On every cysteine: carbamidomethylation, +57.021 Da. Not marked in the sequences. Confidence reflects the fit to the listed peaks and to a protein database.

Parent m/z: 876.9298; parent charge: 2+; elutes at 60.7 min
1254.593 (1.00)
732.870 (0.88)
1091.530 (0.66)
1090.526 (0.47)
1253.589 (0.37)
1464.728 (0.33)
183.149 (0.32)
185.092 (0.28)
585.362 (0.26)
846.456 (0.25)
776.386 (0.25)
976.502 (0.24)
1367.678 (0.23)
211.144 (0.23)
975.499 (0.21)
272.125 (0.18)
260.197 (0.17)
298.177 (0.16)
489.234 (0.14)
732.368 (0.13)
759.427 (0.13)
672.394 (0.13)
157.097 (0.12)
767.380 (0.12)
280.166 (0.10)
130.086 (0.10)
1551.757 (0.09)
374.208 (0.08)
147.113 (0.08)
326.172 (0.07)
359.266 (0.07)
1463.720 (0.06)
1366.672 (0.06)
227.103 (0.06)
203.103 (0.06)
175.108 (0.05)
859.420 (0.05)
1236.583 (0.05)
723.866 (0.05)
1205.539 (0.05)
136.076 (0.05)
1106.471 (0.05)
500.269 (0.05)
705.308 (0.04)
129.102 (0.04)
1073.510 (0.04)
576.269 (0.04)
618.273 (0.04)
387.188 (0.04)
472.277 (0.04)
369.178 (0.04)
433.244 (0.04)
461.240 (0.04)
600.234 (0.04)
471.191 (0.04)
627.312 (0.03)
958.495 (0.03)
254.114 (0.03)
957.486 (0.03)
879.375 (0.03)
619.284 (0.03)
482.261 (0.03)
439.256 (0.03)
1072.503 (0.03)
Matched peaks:
ion	m/z
y1	147.11
y2	260.20
y3	359.27
y5	585.36
y6	672.39
y7	759.43
y8	846.46
y9	975.50
y10	1090.53
y11	1253.59
y12	1366.67
y13	1463.72
y13++	732.37
b2	203.10
b4	387.19
b5	500.27
y1-H2O	129.10
y1-NH3	130.09
y9-H2O	957.49
b2-H2O	185.09
b3-H2O	272.13
b4-H2O	369.18
b5-H2O	482.26
a2	175.11
a5	472.28
int. SPL-H2O	280.17
int. SPL	298.18
int. PEV	326.17
int. PLY	374.21
int. PEVL	439.26
int. SPLY	461.24
int. PLYD	489.23
int. PLYDE	618.27
int. PLYDES	705.31
immonium Y	136.08
y9-H2O isotope	958.50
y9 isotope	976.50
Peptide call: TTSPLYDESSSPEVLK
Probability: 0.99
PTMs: none
Monoisotopic mass: 1751.8465 Da
Precursor error: -0.8 ppm
Explained intensity: 47%
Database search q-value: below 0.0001
Order not fixed by the main ion series: P12-E13

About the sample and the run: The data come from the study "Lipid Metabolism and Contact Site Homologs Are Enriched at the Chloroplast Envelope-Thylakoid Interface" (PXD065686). Taxon: Lathyrus oleraceus. Sample conditions: material: chloroplast membrane fraction; extract: sucrose gradient membrane fraction, in-gel tryptic digest. Protein cleavage by trypsin. Instrument = Orbitrap Eclipse.